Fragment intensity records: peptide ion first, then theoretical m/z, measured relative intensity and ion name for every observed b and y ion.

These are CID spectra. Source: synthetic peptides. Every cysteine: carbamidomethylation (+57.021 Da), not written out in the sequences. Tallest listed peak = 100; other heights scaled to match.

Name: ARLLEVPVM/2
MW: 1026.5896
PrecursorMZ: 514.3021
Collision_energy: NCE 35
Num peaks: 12
150.058 4 y1
249.127 2 y2
346.180 78 y3
390.242 26 b7^2+
439.777 34 b8^2+
445.248 12 y4
454.314 4 b4
574.291 2 y5
583.356 12 b5
682.425 100 b6
800.459 2 y7
878.546 38 b8

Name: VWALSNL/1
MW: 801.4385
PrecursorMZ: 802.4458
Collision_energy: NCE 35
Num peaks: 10
246.145 4 y2
286.155 21 b2
333.177 10 y3
357.192 66 b3
446.261 39 y4
470.276 61 b4
517.298 56 y5
557.308 49 b5
671.351 100 b6
703.377 5 y6

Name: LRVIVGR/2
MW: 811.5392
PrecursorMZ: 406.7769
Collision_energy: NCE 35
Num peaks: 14
175.119 25 y1
232.140 11 y2
270.192 25 b2
272.184 2 y5^2+
291.210 1 b5^2+
319.721 3 b6^2+
331.209 17 y3
350.235 18 y6^2+
369.261 10 b3
444.293 37 y4
482.345 19 b4
543.361 100 y5
581.413 40 b5
638.435 32 b6

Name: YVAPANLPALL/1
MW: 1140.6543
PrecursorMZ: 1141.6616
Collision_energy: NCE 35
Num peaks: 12
413.276 15 y4
502.266 1 b5
526.360 6 y5
616.309 4 b6
640.403 4 y6
711.440 8 y7
729.393 90 b7
808.493 98 y8
826.446 1 b8
879.530 39 y9
897.483 13 b9
1010.567 100 b10

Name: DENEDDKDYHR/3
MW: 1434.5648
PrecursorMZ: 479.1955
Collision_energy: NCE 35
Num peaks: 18
156.593 2 y2^2+
175.119 3 y1
238.124 19 y3^2+
245.077 15 b2
295.638 3 y4^2+
312.178 5 y2
359.120 3 b3
359.685 11 y5^2+
417.199 22 y6^2+
488.162 1 b4
539.233 11 y8^2+
590.268 5 y4
596.255 100 y9^2+
603.189 3 b5
631.234 2 b10^2+
660.776 6 y10^2+
718.216 2 b6
961.338 6 b8

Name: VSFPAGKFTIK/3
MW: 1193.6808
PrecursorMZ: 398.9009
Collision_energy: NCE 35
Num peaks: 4
187.108 10 b2
431.229 23 b4
504.797 100 y9^2+
548.313 83 y10^2+

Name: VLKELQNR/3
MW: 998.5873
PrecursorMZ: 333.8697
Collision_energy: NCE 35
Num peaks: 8
175.119 1 y1
213.160 9 b2
289.162 5 y2
356.224 2 b6^2+
394.225 100 y6^2+
417.220 2 y3
450.767 87 y7^2+
659.347 2 y5

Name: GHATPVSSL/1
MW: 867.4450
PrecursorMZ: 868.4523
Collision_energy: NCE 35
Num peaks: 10
266.125 5 b3
306.166 5 y3
367.172 30 b4
464.225 1 b5
502.287 100 y5
563.294 27 b6
603.335 25 y6
650.326 23 b7
674.372 8 y7
737.358 40 b8

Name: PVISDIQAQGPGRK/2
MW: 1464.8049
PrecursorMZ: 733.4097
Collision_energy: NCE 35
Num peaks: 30
303.214 1 y2
310.213 10 b3
357.206 2 y7^2+
360.235 2 y3
397.245 6 b4
421.236 2 y8^2+
457.288 17 y4
477.778 9 y9^2+
512.271 48 b5
514.310 51 y5
535.291 3 y10^2+
578.807 18 y11^2+
625.356 19 b6
635.349 100 y12^2+
642.368 29 y6
660.357 23 b13^2+
684.883 24 y13^2+
713.405 44 y7
753.414 8 b7
824.451 17 b8
841.464 44 y8
952.510 18 b9
954.548 63 y9
1009.531 7 b10
1069.575 21 y10
1106.584 4 b11
1156.607 51 y11
1163.605 2 b12
1269.691 22 y12
1319.707 6 b13

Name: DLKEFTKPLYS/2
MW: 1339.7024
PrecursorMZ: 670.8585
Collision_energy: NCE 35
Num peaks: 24
229.118 4 b2
269.113 13 y2
357.213 8 b3
367.690 1 b6^2+
428.234 1 y7^2+
479.250 41 y4
480.263 11 b8^2+
486.256 35 b4
492.755 1 y8^2+
536.805 5 b9^2+
556.803 100 y9^2+
607.345 27 y5
613.345 68 y10^2+
618.337 27 b10^2+
633.324 41 b5
708.393 30 y6
734.372 25 b6
855.461 68 y7
862.467 43 b7
959.520 2 b8
984.504 74 y8
1072.604 18 b9
1112.599 7 y9
1235.667 2 b10

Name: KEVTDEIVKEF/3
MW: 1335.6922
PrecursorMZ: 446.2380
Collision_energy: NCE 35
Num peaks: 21
166.086 16 y1
261.650 7 y4^2+
295.129 1 y2
318.192 20 y5^2+
351.669 12 b6^2+
357.213 4 b3
382.713 4 y6^2+
408.211 45 b7^2+
423.224 18 y3
440.227 5 y7^2+
457.745 7 b8^2+
458.261 6 b4
490.750 1 y8^2+
522.292 100 y4
540.285 1 y9^2+
573.288 7 b5
586.314 33 b10^2+
604.806 2 y10^2+
635.376 12 y5
702.330 45 b6
815.415 6 b7

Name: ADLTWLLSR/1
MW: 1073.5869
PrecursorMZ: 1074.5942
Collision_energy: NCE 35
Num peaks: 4
401.203 1 b4
674.398 2 y5
700.366 2 b6
888.530 100 y7

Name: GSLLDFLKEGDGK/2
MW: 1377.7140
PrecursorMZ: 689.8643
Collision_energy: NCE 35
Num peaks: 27
204.134 18 y2
258.145 10 b3
319.161 3 y3
371.229 6 b4
376.183 17 y4
447.240 5 y8^2+
486.256 10 b5
502.277 4 b9^2+
504.753 7 y9^2+
505.225 37 y5
530.787 1 b10^2+
561.295 36 y10^2+
588.301 3 b11^2+
616.812 8 b12^2+
617.838 32 y11^2+
633.324 66 b6
661.354 8 y12^2+
746.408 60 b7
874.503 3 b8
893.473 68 y8
1003.546 20 b9
1008.500 100 y9
1060.567 4 b10
1121.584 22 y10
1175.594 77 b11
1232.616 4 b12
1234.668 2 y11

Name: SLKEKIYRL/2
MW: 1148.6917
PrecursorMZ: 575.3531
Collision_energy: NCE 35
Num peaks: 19
201.123 3 b2
288.203 6 y2
293.682 2 b5^2+
329.218 7 b3
346.726 2 y5^2+
411.248 2 y6^2+
431.755 1 b7^2+
451.266 26 y3
458.261 34 b4
475.295 100 y7^2+
509.806 57 b8^2+
531.837 14 y8^2+
564.350 38 y4
586.356 4 b5
692.445 50 y5
699.440 6 b6
821.488 65 y6
862.503 4 b7
949.583 13 y7